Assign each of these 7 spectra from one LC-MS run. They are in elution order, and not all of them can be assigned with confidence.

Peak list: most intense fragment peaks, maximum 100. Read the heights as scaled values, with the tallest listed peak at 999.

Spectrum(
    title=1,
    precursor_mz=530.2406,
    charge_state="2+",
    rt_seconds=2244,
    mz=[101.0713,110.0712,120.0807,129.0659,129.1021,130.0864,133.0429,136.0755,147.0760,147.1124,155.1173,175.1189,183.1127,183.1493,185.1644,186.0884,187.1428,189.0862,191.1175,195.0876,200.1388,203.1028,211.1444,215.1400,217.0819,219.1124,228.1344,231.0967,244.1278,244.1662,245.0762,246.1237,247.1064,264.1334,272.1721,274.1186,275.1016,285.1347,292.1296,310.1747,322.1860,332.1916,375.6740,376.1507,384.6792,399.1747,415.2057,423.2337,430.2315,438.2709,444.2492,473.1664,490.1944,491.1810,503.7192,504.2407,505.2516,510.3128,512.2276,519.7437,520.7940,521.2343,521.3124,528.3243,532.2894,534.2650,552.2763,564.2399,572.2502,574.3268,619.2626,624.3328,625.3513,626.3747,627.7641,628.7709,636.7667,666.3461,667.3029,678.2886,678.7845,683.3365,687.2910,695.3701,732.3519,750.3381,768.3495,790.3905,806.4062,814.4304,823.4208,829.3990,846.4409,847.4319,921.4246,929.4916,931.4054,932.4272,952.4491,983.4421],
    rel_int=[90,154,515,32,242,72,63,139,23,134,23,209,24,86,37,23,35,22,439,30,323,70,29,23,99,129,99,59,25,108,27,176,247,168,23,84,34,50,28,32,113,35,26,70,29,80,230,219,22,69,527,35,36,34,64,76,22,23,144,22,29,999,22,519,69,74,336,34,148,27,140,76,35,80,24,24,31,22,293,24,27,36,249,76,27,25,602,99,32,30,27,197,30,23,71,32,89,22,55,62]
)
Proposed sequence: QYTDETFR
Conf.: 99%
Elemental formula: C46H66N12O17; Residues the ladder does not order: none
Fragment assignments:
- a1, 101.0713
- imm(F), 120.0807
- imm(Y), 136.0755
- y1, 175.1189
- a2, 264.1334
- b2-H2O, 274.1186
- b2-NH3, 275.1016
- b2, 292.1296
- y2, 322.1860
- y6-H2O++, 375.6740
- b3-NH3, 376.1507
- y6++, 384.6792
- y3, 423.2337
- b4-H2O, 490.1944
- b4-NH3, 491.1810
- parent-H2O++, 521.2343
- y4-H2O, 534.2650
- y4, 552.2763
- y5, 667.3029
- y6-H2O, 750.3381
- y6, 768.3495
- y7, 931.4054

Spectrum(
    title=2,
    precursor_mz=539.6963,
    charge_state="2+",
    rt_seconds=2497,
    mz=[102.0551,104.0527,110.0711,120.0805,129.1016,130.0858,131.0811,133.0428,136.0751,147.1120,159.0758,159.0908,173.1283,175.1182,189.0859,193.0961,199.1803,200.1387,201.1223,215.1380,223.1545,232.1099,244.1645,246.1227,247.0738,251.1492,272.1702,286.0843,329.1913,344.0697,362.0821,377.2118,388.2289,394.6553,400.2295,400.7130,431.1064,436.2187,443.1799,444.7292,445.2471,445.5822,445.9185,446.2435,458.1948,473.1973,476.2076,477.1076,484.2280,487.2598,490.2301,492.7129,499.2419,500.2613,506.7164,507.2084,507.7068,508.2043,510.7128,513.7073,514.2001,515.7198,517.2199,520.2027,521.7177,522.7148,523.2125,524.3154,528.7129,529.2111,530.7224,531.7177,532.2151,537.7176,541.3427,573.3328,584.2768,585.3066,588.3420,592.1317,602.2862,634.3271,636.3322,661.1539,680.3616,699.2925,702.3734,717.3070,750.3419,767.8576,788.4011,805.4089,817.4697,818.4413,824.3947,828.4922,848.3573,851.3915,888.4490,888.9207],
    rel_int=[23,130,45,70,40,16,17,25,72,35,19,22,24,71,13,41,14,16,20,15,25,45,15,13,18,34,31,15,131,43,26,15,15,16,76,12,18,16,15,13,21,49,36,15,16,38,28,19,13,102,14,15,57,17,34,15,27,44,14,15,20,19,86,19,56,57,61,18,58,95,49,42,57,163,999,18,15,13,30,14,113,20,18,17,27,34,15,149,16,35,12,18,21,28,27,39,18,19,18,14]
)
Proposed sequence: C[Pyro-carbamidomethyl]SMDDSAGPR
Conf.: 70%
Fragment assignments:
- imm(M), 104.0527
- y1, 175.1182
- y2, 272.1702
- y3, 329.1913
- b3-H2O, 344.0697
- b3, 362.0821
- y4, 400.2295
- b4, 477.1076
- y5, 487.2598
- y6-H2O, 584.2768
- b5, 592.1317
- y6, 602.2862
- b6-H2O, 661.1539
- y7, 717.3070
- y8, 848.3573

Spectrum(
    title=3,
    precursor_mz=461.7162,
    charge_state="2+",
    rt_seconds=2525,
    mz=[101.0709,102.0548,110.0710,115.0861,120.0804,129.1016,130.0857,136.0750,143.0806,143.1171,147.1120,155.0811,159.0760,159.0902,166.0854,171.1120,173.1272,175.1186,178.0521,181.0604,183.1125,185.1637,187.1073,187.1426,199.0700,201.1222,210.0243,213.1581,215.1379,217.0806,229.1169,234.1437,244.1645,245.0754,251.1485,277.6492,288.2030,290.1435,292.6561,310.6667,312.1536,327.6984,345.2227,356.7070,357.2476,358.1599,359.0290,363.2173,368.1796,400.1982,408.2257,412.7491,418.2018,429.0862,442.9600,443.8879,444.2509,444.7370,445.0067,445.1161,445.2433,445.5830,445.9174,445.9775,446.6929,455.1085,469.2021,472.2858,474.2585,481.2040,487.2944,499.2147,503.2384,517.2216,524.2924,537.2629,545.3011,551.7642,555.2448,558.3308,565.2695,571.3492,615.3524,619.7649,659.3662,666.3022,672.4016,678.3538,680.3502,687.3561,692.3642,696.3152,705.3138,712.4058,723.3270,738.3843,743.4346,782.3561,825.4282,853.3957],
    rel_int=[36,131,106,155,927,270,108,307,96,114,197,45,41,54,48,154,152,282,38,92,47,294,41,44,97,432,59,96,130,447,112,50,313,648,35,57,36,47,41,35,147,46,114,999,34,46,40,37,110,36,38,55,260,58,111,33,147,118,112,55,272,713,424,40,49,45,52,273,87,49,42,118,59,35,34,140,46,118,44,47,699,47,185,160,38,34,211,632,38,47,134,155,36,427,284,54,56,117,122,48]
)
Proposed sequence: DELFQDR
Conf.: 95%
Elemental formula: C39H59N11O15; Residues the ladder does not order: D1-E2
Fragment assignments:
- imm(Q), 101.0709
- imm(E), 102.0548
- imm(F), 120.0804
- y1, 175.1186
- a2, 217.0806
- b2, 245.0754
- y2, 290.1435
- b3, 358.1599
- y3, 418.2018
- y4, 565.2695
- y5, 678.3538

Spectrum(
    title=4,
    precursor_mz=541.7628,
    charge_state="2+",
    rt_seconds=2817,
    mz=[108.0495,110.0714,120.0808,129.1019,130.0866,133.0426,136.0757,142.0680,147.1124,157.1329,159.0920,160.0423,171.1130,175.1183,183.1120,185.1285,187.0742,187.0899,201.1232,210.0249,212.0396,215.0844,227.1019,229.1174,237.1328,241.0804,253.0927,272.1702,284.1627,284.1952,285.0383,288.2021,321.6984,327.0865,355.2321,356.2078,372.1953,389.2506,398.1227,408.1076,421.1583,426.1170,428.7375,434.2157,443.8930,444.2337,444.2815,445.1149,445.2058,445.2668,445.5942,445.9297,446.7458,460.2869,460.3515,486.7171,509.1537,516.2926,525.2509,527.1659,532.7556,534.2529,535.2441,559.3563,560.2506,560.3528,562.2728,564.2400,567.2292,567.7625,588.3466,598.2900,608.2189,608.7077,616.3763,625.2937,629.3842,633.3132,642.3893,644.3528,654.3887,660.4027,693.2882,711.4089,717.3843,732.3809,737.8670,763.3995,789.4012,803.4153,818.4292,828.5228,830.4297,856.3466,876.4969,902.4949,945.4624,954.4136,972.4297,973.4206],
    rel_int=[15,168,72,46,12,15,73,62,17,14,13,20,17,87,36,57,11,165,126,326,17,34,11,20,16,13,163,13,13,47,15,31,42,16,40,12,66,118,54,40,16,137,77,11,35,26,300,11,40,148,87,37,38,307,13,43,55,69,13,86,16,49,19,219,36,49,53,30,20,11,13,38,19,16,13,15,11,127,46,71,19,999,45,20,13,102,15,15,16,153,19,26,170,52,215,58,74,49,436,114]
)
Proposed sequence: HDWGAPPFR
Conf.: 75%
Fragment assignments:
- imm(H), 110.0714
- imm(F), 120.0808
- imm(W), 159.0920
- y1, 175.1183
- b2, 253.0927
- b3-H2O, 421.1583
- y4, 516.2926
- parent-H2O++, 532.7556
- b5, 567.2292
- y6, 644.3528
- y7, 830.4297
- y8, 945.4624

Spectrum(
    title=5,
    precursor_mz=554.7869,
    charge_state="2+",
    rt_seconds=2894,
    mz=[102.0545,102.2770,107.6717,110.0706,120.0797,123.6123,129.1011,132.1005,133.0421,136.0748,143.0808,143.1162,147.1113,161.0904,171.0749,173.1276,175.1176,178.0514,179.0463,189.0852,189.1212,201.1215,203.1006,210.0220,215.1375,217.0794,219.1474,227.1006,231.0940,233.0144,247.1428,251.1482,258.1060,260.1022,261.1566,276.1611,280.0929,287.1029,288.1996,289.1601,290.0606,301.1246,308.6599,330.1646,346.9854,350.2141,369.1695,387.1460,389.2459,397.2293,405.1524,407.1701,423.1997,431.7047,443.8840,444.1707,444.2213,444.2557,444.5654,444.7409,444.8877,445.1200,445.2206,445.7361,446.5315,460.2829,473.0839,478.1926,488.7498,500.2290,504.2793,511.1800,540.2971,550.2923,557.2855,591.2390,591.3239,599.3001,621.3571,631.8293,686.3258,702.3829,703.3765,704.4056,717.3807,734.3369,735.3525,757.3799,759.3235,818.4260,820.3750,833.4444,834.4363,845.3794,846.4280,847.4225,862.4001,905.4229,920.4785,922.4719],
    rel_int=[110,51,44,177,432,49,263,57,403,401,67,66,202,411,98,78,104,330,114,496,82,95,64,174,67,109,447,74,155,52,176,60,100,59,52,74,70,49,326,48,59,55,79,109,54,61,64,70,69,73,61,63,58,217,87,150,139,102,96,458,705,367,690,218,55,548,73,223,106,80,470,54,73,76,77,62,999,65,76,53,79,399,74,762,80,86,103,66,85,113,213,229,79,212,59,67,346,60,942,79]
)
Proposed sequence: TSSELMAITR
Conf.: 99%
Elemental formula: C45H81N13O17S; Residues the ladder does not order: T1-S2
Fragment assignments:
- imm(E), 102.0545
- a2, 161.0904
- b2-H2O, 171.0749
- y1, 175.1176
- b2, 189.0852
- b3-H2O, 258.1060
- y2, 276.1611
- internal SEL, 330.1646
- b4-H2O, 387.1460
- y3, 389.2459
- y4, 460.2829
- b5-H2O, 500.2290
- y5, 591.3239
- y6, 704.4056
- y7, 833.4444
- y8, 920.4785

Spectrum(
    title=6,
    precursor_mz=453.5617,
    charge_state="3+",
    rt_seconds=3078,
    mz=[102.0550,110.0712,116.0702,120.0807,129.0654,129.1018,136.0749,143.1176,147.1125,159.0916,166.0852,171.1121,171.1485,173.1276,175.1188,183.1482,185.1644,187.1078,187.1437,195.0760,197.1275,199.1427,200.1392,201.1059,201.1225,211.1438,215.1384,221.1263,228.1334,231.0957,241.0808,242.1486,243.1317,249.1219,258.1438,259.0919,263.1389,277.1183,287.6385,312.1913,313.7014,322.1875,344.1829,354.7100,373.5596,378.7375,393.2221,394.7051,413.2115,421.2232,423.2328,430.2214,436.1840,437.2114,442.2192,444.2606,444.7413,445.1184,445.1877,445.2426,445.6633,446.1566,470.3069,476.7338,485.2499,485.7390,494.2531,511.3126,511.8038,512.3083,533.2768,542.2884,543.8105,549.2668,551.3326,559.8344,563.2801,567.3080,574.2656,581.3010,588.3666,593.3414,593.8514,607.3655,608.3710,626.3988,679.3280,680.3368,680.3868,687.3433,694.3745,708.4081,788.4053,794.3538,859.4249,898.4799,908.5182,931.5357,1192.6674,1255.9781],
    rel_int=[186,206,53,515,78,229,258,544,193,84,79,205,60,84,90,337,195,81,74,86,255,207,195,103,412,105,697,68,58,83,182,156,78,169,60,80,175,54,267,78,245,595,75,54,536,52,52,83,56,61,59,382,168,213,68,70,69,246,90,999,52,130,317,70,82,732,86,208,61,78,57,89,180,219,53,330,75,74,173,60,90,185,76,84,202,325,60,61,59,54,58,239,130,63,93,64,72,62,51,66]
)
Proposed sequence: EELQATLHDFR
Conf.: 99%
Elemental formula: C59H91N17O20; Residues the ladder does not order: none
Fragment assignments:
- a1, 102.0550
- imm(H), 110.0712
- imm(F), 120.0807
- y1, 175.1188
- a2, 231.0957
- b2-H2O, 241.0808
- b2, 259.0919
- y4++, 287.6385
- y2, 322.1875
- y5++, 344.1829
- y6++, 394.7051
- y7-H2O++, 421.2232
- internal ATLH, 423.2328
- y7++, 430.2214
- y3, 437.2114
- y8-H2O++, 485.2499
- y8-NH3++, 485.7390
- y8++, 494.2531
- y9-NH3++, 542.2884
- y4, 574.2656
- y6, 788.4053
- y7, 859.4249

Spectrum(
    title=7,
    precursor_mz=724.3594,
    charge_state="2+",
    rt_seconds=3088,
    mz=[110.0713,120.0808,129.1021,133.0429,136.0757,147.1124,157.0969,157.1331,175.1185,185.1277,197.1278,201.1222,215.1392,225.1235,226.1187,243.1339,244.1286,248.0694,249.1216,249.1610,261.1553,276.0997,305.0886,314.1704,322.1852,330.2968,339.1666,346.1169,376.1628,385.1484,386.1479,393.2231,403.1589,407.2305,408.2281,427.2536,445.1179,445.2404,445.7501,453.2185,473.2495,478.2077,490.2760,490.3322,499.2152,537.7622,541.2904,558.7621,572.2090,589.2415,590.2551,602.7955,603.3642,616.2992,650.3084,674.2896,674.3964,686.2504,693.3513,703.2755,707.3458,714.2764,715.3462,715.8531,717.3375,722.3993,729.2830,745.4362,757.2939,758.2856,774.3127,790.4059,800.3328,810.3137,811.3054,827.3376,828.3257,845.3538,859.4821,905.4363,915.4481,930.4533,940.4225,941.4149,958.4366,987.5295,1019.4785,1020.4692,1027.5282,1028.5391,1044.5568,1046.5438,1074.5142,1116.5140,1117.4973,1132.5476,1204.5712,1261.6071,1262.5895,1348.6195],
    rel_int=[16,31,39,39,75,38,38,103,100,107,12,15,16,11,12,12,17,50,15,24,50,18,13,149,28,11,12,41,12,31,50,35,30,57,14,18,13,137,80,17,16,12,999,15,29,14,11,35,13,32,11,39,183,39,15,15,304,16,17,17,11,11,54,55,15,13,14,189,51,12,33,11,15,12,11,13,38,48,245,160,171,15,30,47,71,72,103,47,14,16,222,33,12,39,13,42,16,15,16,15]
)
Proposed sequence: VGSC[Carbamidomethyl]GQNAALPAFR
Conf.: 99%
Elemental formula: C61H98N20O19S; Residues the ladder does not order: none
Fragment assignments:
- imm(F), 120.0808
- a2, 129.1021
- imm(C(cam)), 133.0429
- b2, 157.0969
- internal AL-CO, 157.1331
- y1, 175.1185
- internal AL, 185.1277
- b3-H2O, 226.1187
- b3, 244.1286
- internal SC[Carbamidomethyl], 248.0694
- internal GSC[Carbamidomethyl], 305.0886
- y2, 322.1852
- internal C[Carbamidomethyl]GQ, 346.1169
- b4-H2O, 386.1479
- y3, 393.2231
- y4-NH3, 473.2495
- y4, 490.2760
- b6-NH3, 572.2090
- b6, 589.2415
- y11++, 602.7955
- y5, 603.3642
- y6, 674.3964
- b7-NH3, 686.2504
- b7, 703.2755
- parent-H2O++, 715.3462
- parent-NH3++, 715.8531
- y7, 745.4362
- b8-NH3, 757.2939
- b8, 774.3127
- b9-H2O, 827.3376
- b9-NH3, 828.3257
- b9, 845.3538
- y8, 859.4821
- b10-H2O, 940.4225
- b10-NH3, 941.4149
- b10, 958.4366
- y9, 987.5295
- y10-NH3, 1027.5282
- y10-NH3 M+1, 1028.5391
- y10, 1044.5568
- y11, 1204.5712
- y13, 1348.6195

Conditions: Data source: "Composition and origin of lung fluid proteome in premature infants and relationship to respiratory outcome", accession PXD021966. The sample material stems from Homo sapiens. Experimental condition: material: tracheal aspirate; clinical group: intubated premature infant with lung injury. The protease here was trypsin. Data were collected with HCD fragmentation on Q Exactive.